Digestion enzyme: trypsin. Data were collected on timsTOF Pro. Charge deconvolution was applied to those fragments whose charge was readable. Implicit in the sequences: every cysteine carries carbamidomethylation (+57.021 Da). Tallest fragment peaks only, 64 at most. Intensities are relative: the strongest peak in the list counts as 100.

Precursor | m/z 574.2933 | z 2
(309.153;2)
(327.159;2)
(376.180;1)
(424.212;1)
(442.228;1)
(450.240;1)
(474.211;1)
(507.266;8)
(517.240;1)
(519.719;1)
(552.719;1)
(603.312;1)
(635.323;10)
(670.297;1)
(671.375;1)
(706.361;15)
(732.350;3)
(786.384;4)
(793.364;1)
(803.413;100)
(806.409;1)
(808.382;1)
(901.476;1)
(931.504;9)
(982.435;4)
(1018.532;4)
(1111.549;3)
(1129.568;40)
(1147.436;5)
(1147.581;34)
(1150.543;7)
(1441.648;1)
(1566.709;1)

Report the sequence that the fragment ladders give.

The precursor is at m/z 574.2933, its charge is 2+, and its neutral mass is 1146.572 Da.

For the y series, read from the C-terminus and start from water plus a proton (19.018):
y(n) 450.240: +431.222 = a gap, not read here
y(n) 507.266: +57.026 = G
y(n) 635.323: +128.057 = Q
y(n) 706.361: +71.038 = A
y(n) 803.413: +97.052 = P
y(n) 931.504: +128.091 = K
y(n) 1018.532: +87.028 = S
From the end of the y ladder to the whole peptide (MH+): 129.05 = E

So far the sequence reads ESKPAQG[431.222 Da], with masses in place of the unread parts.

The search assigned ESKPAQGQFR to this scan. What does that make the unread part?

431.222: QFR, 431.228 by calculation
Its calculated mass is 1146.578 Da, and the precursor gives 1146.572.

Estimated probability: 0.99
Assignments:
- 803.413: y7
- 1147.581: precursor
- 706.361: y6
- 635.323: y5
- 931.504: y8
- 507.266: y4
- 786.384: y7-NH3
- 1018.532: y9
- 442.228: b4
- 424.212: b4-H2O
- 450.240: y3